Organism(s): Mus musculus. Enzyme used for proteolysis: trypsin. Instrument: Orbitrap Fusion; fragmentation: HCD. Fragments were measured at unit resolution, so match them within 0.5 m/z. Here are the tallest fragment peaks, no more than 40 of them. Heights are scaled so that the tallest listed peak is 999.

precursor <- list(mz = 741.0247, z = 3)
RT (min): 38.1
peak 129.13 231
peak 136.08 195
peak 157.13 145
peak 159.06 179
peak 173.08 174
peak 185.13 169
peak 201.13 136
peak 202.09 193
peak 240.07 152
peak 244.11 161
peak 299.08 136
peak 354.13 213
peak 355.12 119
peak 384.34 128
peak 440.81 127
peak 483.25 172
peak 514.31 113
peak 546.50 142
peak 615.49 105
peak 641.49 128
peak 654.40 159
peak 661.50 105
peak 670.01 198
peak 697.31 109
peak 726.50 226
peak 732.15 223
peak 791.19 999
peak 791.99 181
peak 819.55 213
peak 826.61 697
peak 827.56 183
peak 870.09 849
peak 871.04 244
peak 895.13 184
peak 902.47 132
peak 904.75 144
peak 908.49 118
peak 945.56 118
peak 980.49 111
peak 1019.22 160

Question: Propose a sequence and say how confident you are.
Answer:
1. [Gln->pyro-Glu]-QQNESAGSEAQEVIPRPAGNR (high)

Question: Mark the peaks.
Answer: y15²⁺ (791.19); y17²⁺ (870.09); y16²⁺ (826.61); b3 (354.13); b4 (483.25); y12²⁺ (654.40); b2 (240.07); y1-H2O (157.13); y8²⁺ (440.81); y5 (514.31); y19³⁺ (661.50)

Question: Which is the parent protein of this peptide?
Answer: Smad nuclear-interacting protein 1 (Snip1, Q8BIZ6), residues 181 to 201.

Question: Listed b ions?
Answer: b2, b3 and b4.

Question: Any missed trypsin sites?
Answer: Count: 0.